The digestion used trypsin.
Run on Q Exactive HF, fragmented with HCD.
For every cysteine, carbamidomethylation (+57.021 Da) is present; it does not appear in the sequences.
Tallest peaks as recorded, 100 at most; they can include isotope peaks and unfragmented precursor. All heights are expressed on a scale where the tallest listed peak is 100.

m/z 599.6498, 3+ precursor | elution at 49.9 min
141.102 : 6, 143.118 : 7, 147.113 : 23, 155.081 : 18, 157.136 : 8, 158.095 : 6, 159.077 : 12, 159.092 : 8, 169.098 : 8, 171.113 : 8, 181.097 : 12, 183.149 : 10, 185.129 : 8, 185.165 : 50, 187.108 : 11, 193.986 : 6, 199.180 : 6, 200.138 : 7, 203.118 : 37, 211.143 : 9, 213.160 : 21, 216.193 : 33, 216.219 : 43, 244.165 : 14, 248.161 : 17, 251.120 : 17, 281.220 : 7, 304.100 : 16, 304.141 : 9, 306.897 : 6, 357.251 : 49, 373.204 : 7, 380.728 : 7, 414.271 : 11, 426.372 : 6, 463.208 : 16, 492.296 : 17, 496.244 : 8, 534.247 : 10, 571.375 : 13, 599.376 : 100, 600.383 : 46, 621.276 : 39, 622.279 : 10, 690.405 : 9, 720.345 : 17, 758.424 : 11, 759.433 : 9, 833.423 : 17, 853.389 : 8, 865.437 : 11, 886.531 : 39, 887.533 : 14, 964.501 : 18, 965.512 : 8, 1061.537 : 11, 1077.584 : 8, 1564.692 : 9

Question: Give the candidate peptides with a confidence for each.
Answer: LVEGLSHEVIVSAACGR [0.99]

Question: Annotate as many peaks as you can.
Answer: 158.095 -> y1-NH3, 185.165 -> a2, 213.160 -> b2, 463.208 -> y4, 534.247 -> y5, 621.276 -> y6, 622.279 -> y6 13C, 720.345 -> y7, 833.423 -> y8, 865.437 -> b8, 964.501 -> b9, 965.512 -> b9 13C, 1061.537 -> y10, 1077.584 -> b10